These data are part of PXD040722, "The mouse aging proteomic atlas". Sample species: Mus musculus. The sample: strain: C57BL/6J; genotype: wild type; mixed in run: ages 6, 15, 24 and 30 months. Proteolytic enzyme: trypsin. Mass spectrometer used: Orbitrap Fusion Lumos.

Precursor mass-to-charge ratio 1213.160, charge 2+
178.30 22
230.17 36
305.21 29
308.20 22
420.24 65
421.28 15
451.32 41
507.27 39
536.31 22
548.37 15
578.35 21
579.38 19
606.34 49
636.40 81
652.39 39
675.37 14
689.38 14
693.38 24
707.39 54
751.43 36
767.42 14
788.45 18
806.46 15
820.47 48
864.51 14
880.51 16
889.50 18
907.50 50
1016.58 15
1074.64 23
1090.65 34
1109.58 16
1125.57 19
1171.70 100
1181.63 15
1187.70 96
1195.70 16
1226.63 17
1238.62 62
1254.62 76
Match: (+304.21)-DSVTLSW(+31.99)EPPLIDGGAK(+304.21)
Match confidence: 0.90
Mods: a TMTpro tag on the N-terminus, dioxidation on W7 and a TMTpro tag on K17 | Molecular formula: C96[13C]14H175N21[15N]4O35 | Calculated mass: 2424.3034 Da | Share of listed intensity explained: 65% | Protein match: Titin (Ttn, A2ASS6) | Taxon: Mus musculus | Precursor neutral mass: 2424.305 Da
Explained peaks: 305.21 -> intact tag | 308.20 -> int PPL | 420.24 -> b1 | 421.28 -> int PPLI | 451.32 -> y1 | 507.27 -> b2 | 536.31 -> int PPLID | 578.35 -> a3 | 579.38 -> y3 | 606.34 -> b3 | 636.40 -> y4 | 689.38 -> b4-H2O | 707.39 -> b4 | 751.43 -> y5 | 820.47 -> b5 | 864.51 -> y6 | 889.50 -> b6-H2O | 907.50 -> b6 | 1074.64 -> y8 | 1125.57 -> b7 | 1171.70 -> y9 | 1226.63 -> a8 | 1254.62 -> b8